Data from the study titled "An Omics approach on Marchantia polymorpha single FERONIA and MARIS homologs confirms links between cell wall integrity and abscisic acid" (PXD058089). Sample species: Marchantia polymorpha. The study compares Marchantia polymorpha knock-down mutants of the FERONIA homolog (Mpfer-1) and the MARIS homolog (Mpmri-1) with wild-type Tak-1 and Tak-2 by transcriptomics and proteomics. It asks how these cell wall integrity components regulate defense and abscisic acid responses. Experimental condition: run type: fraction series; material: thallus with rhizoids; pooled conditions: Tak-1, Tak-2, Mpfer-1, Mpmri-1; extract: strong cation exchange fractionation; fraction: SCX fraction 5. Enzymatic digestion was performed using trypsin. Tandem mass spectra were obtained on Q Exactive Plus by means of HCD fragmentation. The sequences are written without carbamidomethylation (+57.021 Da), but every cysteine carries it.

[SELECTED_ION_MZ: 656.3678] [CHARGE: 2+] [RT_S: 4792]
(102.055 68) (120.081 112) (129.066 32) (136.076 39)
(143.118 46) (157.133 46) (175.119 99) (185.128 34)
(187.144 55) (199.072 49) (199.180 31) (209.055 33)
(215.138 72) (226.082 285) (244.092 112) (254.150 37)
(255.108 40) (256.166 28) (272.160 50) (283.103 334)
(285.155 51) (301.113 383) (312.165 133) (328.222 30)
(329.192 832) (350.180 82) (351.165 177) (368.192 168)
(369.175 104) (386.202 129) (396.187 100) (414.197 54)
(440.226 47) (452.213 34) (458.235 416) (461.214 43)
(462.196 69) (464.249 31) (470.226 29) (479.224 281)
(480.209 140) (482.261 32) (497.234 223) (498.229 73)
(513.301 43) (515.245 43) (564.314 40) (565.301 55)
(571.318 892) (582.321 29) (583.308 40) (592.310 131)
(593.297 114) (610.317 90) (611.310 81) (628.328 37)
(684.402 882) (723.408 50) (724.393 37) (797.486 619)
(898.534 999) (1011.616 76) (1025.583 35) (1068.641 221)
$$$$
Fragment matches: 175.119 y1; 329.192 y3; 458.235 y4; 571.318 y5; 684.402 y6; 797.486 y7; 898.534 y8; 1011.616 y9; 1068.641 y10; 244.092 b2; 301.113 b3; 414.197 b4; 515.245 b5; 628.328 b6; 312.165 y3-NH3; 440.226 y4-H2O; 226.082 b2-H2O; 283.103 b3-H2O; 396.187 b4-H2O; 497.234 b5-H2O; 610.317 b6-H2O; 723.408 b7-H2O; 102.055 a1; 386.202 a4; 187.144 LT-CO internal; 215.138 LT internal; 254.150 GLT-H2O internal; 272.160 GLT internal; 285.155 NGL internal; 328.222 LTL internal
Putative IDs:
* ENGLTLIIEPGR (near certain, 99%)
PTMs: none
Chemical formula: C57H98N16O19
Calculated mass: 1310.7194 Da
Bonds covered: 9 of 11
Observed mass: 1310.721 Da